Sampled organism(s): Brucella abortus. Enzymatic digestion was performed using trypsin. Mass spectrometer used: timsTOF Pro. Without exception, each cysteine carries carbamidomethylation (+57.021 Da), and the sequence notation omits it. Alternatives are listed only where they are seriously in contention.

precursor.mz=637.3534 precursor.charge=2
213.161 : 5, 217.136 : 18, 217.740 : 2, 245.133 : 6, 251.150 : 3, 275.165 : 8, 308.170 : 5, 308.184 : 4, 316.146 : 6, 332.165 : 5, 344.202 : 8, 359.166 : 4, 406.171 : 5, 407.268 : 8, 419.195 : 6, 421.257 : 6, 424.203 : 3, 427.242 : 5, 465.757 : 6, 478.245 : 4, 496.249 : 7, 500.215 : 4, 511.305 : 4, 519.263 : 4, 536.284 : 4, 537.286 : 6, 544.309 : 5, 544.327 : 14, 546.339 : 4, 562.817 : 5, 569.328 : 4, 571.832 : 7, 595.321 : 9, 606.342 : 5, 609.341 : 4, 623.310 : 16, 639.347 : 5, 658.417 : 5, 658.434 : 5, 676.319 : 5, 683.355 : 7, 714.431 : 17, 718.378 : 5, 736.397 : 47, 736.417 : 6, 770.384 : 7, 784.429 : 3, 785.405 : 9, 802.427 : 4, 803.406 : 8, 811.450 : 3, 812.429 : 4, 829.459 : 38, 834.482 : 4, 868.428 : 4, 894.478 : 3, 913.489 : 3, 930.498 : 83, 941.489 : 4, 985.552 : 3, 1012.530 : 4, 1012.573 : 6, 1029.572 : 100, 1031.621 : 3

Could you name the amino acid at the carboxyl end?
Lysine, i.e. K.

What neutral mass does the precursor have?
1272.692 Da. Working: subtract the proton mass 1.00728 from the m/z, then multiply by 2.

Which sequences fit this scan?
MIVTDGIHLFK, probability 0.99

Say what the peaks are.
m/z 407.268: y3
m/z 544.327: y4
m/z 714.431: y6
m/z 829.459: y7
m/z 930.498: y8
m/z 465.757: y8²⁺
m/z 1029.572: y9
m/z 571.832: y10²⁺
m/z 245.133: b2
m/z 344.202: b3
m/z 811.450: y7-H2O
m/z 812.429: y7-NH3
m/z 913.489: y8-NH3
m/z 427.242: b4-H2O
m/z 217.136: a2
m/z 213.161: internal IV
m/z 251.150: internal IH
m/z 308.170: internal GIH
m/z 421.257: internal GIHL
m/z 511.305: internal IHLF